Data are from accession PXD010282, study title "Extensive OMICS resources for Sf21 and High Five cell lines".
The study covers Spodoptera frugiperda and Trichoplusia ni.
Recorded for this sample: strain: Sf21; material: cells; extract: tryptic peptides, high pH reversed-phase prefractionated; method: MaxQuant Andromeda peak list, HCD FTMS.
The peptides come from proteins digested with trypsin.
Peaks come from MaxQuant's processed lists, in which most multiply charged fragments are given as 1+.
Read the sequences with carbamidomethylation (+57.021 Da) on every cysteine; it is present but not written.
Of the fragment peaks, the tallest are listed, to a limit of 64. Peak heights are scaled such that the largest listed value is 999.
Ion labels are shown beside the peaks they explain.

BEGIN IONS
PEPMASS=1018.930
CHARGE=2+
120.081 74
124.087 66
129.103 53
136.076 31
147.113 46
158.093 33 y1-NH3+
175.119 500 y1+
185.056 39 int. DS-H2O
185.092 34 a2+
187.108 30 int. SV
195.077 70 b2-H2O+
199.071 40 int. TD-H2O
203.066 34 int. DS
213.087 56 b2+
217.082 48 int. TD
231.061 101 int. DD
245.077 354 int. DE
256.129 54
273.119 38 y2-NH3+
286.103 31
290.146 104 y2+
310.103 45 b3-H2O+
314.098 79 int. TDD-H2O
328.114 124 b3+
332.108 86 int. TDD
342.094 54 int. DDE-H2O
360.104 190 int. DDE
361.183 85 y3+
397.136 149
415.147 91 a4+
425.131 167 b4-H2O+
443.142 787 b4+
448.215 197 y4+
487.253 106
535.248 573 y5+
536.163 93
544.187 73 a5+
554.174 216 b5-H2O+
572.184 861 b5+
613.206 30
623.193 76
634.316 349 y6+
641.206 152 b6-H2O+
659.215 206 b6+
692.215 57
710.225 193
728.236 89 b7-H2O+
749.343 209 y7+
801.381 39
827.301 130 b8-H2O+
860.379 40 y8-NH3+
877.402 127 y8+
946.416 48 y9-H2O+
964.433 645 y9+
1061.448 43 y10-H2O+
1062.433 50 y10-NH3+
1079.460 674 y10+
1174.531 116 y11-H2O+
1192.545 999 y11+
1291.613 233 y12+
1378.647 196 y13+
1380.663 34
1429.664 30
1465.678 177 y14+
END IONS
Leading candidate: [Gln->pyro-Glu]-QTDDESSVLDSQDVSSADR
Conf.: confident
Monoisotopic mass: 2035.8454 Da | Share of listed intensity explained: 89% | Bond coverage: 17 of 18 | Observed mass: 2035.845 Da